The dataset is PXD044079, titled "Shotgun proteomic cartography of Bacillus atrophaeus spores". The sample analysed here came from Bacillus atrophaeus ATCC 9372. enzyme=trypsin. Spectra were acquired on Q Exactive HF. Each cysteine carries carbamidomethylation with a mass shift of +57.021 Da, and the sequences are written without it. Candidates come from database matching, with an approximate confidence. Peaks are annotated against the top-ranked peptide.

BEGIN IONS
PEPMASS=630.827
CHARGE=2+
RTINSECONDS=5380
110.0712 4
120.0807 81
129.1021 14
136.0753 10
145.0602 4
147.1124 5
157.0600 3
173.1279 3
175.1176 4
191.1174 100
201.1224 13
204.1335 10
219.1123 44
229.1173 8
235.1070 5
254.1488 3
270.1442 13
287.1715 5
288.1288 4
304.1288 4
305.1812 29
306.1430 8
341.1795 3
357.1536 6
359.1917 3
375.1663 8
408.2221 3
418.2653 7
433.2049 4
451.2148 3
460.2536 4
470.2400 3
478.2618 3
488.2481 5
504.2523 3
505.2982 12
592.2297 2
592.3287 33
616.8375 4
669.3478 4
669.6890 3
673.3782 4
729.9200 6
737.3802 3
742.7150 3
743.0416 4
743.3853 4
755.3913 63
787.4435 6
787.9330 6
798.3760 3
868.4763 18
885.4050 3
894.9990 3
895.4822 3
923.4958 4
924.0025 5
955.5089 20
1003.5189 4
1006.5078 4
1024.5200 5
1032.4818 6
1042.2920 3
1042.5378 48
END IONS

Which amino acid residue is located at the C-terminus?
Lysine, written K.

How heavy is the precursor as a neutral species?
Neutral mass: 1259.639 Da; formula: (m/z − 1.00728) × 2.

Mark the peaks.
y1 +K at 147.1124 | y2 +G at 204.1335 | y3 +T at 305.1812 | y4 +I at 418.2653 | y5 +S at 505.2982 | y6 +S at 592.3287 | y7 +Y at 755.3913 | y8 +L at 868.4763 | y9 +S at 955.5089 | y9 2+ at 478.2618 | y10 +S at 1042.5378 | b2 +AF at 219.1123 | b3 +S at 306.1430 | y1-H2O at 129.1021 | y3-H2O at 287.1715 | y7-H2O at 737.3802 | y10-H2O at 1024.5200 | b4-H2O at 375.1663 | b5-H2O at 488.2481 | a2 at 191.1174 | int SL-CO at 173.1279 | int SL at 201.1224 | int FS at 235.1070 | int SITG at 359.1917 | int SSLY at 451.2148 | F immonium at 120.0807 | Y immonium at 136.0753

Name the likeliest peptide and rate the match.
AFSSLYSSITGK - 0.99
Probably co-isolated: VEFSNFEFNK/2 at m/z 630.80, with b2 at 229.1173 | y3 at 408.2221 | y6 at 798.3760 | y7 at 885.4050 | y8 at 1032.4818